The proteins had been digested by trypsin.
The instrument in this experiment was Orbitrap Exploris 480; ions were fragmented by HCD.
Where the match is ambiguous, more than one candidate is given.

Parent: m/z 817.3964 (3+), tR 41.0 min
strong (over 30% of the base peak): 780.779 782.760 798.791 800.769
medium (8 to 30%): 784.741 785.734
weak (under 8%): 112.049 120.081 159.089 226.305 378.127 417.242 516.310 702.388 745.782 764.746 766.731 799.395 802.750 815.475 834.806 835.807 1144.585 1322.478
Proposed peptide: LTPNNC(+45.99)DELLFDDVLWVAQAK
Chance of being right: 90%
Calculated monoisotopic mass: 2449.1658 Da; Error: +0.7 ppm; Bond coverage: 5 of 20; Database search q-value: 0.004; Order not fixed by the main ion series: L1-F11, D12-V14, A18-K21
Peak labels:
immonium F: 120.08
immonium W: 159.09
y4: 417.24
y5: 516.31
y6: 702.39
y7: 815.48
y10: 1144.59